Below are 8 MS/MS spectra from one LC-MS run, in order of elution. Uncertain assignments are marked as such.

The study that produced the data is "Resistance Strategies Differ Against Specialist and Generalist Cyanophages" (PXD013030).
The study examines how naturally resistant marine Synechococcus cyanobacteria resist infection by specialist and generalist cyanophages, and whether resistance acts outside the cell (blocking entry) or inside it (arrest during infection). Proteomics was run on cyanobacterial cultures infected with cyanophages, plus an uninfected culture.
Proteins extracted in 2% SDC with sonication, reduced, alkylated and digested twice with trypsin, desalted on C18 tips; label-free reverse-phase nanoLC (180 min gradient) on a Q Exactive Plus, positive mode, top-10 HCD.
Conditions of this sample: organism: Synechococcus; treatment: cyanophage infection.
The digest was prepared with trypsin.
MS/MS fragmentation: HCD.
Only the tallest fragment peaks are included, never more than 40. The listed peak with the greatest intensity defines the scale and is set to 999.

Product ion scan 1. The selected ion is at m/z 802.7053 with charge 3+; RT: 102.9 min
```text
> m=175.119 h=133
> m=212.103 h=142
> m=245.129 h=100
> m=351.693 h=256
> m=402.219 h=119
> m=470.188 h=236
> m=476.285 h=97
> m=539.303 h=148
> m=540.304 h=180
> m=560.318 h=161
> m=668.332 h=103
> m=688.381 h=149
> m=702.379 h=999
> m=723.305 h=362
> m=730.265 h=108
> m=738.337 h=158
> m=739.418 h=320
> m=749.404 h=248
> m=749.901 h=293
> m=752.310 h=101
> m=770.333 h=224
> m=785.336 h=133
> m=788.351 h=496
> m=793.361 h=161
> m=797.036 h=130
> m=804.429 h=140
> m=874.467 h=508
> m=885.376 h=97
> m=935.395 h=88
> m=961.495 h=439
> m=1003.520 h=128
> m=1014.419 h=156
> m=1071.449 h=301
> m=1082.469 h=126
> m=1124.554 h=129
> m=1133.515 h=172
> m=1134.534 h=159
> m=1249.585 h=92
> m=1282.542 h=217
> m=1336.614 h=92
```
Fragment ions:
ion	m/z
y6	702.379
y8	874.467
y9	961.495
b9	1071.449
y6^2	351.693
b11	1282.542
b6	738.337
b8	1014.419
internal PN	212.103
precursor-17^3	797.036
y10	1124.554
y7^2	402.219
y12^2	668.332
b2	245.129
b7	885.376
y4	476.285
Rank 1: FPYTTQM(+15.99)EGPNYSATPEGK(+57.02)SK
Est. probability: 0.65
Lower-ranked matches: FPYTTQM(+15.99)EGPNYSATPEGKSK(+57.02) (0.05)

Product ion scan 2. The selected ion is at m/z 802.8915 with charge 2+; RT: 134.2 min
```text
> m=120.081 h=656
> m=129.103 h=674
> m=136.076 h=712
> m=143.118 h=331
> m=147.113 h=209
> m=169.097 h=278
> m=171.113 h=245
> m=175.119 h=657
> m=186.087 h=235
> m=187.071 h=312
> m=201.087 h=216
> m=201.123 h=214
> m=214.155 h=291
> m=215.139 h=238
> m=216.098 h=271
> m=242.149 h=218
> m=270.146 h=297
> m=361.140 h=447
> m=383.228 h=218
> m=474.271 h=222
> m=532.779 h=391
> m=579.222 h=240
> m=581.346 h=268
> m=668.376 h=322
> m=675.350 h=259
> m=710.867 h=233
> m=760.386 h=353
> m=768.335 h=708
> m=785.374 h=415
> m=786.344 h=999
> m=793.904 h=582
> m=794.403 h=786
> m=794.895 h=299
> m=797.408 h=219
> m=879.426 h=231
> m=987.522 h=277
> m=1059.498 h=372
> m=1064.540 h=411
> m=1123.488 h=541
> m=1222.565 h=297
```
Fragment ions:
ion	m/z
y1	175.119
y9	1123.488
y9-64	1059.498
b3	270.146
y10	1222.565
b2	169.097
y7	879.426
b8	797.408
b4	383.228
a3	242.149
Rank 1: APTLVDEAM(+15.99)VQQMR
Est. probability: 0.80
Lower-ranked matches: APTLVDEAMVQQM(+15.99)R (0.20)

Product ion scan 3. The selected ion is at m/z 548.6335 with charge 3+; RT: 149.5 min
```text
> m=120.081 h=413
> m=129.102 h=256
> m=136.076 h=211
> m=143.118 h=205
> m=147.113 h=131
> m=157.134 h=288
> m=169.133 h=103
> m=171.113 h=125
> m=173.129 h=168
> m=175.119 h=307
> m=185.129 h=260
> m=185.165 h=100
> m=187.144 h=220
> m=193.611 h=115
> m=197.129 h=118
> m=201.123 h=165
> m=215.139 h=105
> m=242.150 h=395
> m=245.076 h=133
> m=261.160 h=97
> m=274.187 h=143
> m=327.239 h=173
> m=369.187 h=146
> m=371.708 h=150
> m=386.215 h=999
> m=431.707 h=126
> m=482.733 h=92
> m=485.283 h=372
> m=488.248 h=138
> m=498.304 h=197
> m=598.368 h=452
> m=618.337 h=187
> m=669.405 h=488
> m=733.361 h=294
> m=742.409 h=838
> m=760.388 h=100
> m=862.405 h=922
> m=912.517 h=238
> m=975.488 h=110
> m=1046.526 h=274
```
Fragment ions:
ion	m/z
y4	386.215
b7	862.405
y7	669.405
y6	598.368
y5	485.283
y1	175.119
b6	733.361
internal IA-28	157.134
b9	1046.526
internal IA	185.129
imm(Y)	136.076
internal GI-28	143.118
b5	618.337
y4-17	369.187
b8^2	488.248
internal DE	245.076
b7^2	431.707
internal GI	171.113
internal VP	197.129
y4^2	193.611
b8	975.488
internal VP-28	169.133
Rank 1: (+57.02)-RAYGIDEIALVPGGR
Est. probability: 0.45

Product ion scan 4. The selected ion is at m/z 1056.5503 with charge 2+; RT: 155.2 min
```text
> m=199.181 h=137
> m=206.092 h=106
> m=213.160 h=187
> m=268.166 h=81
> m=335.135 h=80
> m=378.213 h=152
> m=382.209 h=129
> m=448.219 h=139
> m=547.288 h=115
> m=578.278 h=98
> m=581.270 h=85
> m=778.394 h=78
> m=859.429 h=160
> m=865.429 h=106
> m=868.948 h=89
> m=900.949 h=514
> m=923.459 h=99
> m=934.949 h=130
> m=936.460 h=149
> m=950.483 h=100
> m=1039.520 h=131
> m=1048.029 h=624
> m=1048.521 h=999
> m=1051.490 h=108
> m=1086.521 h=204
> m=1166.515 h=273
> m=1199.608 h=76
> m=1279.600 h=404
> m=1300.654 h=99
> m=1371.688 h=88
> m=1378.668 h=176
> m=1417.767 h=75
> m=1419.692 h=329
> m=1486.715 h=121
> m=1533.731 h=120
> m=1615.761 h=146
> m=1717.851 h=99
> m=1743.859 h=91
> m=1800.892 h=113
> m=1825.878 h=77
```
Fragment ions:
ion	m/z
y17^2	900.949
y13	1419.692
b2	213.160
internal PVAN	382.209
y14	1533.731
y17	1800.892
y18^2	950.483
y17-64^2	868.948
y5	581.270
internal PVA	268.166
Rank 1: IVVPVANPSNEQGLITM(+15.99)ASR
Est. probability: 0.60

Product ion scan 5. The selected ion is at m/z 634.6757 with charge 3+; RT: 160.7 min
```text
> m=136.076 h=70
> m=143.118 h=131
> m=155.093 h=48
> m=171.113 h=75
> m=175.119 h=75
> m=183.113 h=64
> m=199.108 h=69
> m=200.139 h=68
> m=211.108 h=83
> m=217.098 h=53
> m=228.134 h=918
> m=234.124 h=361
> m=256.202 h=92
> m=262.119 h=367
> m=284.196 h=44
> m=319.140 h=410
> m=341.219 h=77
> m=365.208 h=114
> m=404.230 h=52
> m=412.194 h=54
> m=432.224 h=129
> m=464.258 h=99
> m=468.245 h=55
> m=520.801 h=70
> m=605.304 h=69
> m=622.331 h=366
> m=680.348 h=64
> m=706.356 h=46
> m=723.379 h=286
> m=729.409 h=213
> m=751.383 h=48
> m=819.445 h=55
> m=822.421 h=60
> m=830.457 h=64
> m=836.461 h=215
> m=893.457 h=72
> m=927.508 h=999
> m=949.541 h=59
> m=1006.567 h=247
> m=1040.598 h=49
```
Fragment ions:
ion	m/z
a1	143.118
a2	256.202
y1	175.119
b1	171.113
y9	893.457
y6	680.348
y8	822.421
y7	751.383
b2	284.196
Rank 1: (+57.02)-LLELSPDAIAAAGPDHVR
Est. probability: 0.40

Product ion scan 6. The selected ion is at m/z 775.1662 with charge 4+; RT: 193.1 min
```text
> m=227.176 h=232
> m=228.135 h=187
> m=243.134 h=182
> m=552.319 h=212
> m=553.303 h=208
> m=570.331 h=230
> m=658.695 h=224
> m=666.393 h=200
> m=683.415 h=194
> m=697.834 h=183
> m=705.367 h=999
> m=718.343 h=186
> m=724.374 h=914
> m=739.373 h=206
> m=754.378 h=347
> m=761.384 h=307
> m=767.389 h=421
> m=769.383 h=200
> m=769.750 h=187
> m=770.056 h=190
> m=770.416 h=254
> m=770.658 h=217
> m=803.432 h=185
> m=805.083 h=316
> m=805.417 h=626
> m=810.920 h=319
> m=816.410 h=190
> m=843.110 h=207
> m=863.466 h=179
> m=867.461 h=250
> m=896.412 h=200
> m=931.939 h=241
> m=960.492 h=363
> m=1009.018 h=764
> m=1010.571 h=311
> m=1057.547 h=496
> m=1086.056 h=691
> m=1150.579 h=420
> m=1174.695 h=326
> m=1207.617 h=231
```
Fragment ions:
ion	m/z
y19^3	705.367
y20^3	724.374
y18^2	1009.018
y20^2	1086.056
y22^3 iso1	805.417
y19^2	1057.547
y21^3	767.389
y21^2	1150.579
y17^2	960.492
y13^2	754.378
y14^2	810.920
y22^3	805.083
precursor-17^4	770.416
y15^2	867.461
internal LL	227.176
b6	570.331
b6-18	552.319
b6-17	553.303
b7	683.415
internal LN	228.135
y12^2	697.834
internal LE	243.134
Rank 1: IGLNTALLEGPPGELLIEKDKVM(+15.99)AEASDR as its M+2 isotope
Est. probability: 0.90

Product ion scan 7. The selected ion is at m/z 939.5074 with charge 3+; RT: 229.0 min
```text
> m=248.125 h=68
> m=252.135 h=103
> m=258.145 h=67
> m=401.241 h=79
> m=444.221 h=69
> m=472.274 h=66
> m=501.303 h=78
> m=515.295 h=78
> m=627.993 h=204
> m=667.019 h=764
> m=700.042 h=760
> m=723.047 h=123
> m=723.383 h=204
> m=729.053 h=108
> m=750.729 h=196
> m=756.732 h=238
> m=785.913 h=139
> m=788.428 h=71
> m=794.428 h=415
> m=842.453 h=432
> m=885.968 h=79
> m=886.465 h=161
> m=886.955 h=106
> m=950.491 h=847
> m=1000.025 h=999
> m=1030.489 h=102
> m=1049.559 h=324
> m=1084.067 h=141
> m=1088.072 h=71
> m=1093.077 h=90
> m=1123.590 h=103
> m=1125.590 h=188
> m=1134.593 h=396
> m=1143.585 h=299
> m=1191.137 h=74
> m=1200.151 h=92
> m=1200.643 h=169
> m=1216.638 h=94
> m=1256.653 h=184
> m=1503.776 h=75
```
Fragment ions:
ion	m/z
b18^2	1000.025
b17^2	950.491
b15^2	842.453
b21-18^2	1134.593
b19^2	1049.559
b11	1256.653
b22^2 iso1	1200.643
b16^2 iso1	886.465
b20-18^2	1084.067
b14^2	785.913
b9	1030.489
b22^2	1200.151
b20^2	1093.077
internal VSTL	401.241
b16^2	885.968
b22-18^2	1191.137
y3	248.125
internal VAS	258.145
Rank 1: (+57.02)-KLM(+15.99)SPEAEAILKDAISEVVSTLVASAA
Est. probability: 0.15
Lower-ranked matches: K(+57.02)LM(+15.99)SPEAEAILKDAISEVVSTLVASAA (0.15)

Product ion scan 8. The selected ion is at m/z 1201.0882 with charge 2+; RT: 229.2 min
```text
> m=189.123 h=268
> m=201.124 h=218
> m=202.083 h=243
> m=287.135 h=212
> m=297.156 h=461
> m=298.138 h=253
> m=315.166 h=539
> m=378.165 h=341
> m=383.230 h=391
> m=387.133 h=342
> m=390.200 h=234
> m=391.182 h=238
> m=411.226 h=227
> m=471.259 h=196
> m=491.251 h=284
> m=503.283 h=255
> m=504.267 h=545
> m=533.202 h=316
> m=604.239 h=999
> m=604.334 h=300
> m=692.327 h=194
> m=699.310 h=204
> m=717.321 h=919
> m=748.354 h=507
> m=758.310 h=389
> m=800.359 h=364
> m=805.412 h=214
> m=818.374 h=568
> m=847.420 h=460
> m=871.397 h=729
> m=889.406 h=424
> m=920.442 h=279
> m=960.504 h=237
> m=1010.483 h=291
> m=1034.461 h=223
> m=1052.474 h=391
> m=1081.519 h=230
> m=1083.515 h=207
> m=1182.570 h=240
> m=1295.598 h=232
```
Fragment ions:
ion	m/z
b6	604.239
b7	717.321
b9-18	871.397
b8	818.374
y5	504.267
b9	889.406
b10	1052.474
b8-18	800.359
b4-18	387.133
internal DYV	378.165
b5	533.202
internal LDYV	491.251
y2	189.123
y4	391.182
b10-18	1034.461
internal SL	201.124
internal SAQ	287.135
b7-18	699.310
Rank 1: DMSAQALTAYNQLLDYVIN(+0.98)SLG
Est. probability: 0.75
Lower-ranked matches: DMSAQALTAYN(+0.98)QLLDYVINSLG (0.05)